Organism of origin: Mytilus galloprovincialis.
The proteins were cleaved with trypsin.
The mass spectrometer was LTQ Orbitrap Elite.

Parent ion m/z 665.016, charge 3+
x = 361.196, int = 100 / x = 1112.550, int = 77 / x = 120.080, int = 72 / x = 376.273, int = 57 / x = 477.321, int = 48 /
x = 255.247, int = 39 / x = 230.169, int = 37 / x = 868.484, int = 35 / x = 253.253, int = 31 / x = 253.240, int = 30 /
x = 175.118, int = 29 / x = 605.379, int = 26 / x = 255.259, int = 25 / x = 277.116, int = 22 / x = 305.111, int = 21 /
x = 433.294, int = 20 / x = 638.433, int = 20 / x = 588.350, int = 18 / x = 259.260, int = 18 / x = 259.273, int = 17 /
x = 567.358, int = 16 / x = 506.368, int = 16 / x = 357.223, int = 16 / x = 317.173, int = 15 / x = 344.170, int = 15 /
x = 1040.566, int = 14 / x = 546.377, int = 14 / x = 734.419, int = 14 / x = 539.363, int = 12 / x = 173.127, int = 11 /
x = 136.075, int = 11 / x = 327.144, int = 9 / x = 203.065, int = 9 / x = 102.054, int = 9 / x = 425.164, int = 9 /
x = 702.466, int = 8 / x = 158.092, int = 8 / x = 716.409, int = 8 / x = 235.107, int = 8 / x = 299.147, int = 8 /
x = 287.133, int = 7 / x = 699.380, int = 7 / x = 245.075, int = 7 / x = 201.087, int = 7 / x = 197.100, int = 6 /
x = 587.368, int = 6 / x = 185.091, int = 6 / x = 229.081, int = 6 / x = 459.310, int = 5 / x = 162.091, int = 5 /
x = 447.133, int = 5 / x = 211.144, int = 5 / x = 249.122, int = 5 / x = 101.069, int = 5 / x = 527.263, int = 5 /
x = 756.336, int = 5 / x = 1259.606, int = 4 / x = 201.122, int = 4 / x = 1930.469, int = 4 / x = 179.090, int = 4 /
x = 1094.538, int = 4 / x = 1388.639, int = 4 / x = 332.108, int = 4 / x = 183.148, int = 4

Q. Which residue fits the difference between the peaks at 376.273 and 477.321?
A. Gap 101.048: threonine (T), residue mass 101.048.

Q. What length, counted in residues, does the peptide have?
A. 15 residues.

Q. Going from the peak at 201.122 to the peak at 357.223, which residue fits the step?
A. With a residue mass of 156.101, arginine (R) matches the gap of 156.101.

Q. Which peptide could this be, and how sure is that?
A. {"TVRPLVSDEDFEQTK[+229.1629]": "very strong"}

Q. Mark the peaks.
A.
376.273  y1
477.321  y2
605.379  y3
734.419  y4
201.122  b2
357.223  b3
567.358  b5
868.484  b8
1112.550  b10
459.310  y2-H2O
587.368  y3-H2O
588.350  y3-NH3
716.409  y4-H2O
1094.538  b10-H2O
173.127  a2
539.363  a5
332.108  internal-SDE
447.133  internal-SDED
101.069  Imm-Q
102.054  Imm-E
120.080  Imm-F
230.169  tag ion